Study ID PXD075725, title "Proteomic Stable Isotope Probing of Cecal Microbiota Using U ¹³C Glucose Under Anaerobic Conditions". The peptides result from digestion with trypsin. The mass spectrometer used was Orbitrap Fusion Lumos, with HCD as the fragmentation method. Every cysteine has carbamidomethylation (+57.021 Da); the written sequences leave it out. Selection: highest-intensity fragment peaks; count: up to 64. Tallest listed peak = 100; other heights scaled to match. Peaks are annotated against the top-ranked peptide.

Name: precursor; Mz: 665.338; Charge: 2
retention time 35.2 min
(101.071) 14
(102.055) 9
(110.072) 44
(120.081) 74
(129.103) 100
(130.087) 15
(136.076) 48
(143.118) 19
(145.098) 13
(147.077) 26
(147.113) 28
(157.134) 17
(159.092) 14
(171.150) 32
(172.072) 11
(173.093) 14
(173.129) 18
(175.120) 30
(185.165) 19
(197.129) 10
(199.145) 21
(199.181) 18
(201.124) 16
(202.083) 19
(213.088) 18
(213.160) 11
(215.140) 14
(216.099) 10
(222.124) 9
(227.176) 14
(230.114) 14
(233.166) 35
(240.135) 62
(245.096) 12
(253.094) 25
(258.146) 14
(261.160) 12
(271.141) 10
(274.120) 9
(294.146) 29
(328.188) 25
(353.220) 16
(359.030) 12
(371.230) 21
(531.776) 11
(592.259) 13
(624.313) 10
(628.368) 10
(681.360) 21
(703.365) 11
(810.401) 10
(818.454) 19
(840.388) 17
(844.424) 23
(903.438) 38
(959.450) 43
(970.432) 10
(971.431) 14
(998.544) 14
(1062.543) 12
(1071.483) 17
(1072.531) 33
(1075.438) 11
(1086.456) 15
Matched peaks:
175.120  y1 +R
681.360  y5
844.424  y6 +Y
959.450  y7 +D
1072.531  y8 +I
258.146  b2 +EK
371.230  b3 +I
240.135  b2-H2O
353.220  b3-H2O
102.055  a1
136.076  imm Y
Possible sequences: {"EKIDYTEYIR": "firm"}
Chemical formula: C60H92N14O20 | Calculated mass: 1328.6612 Da | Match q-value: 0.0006 | Observed mass: 1328.661 Da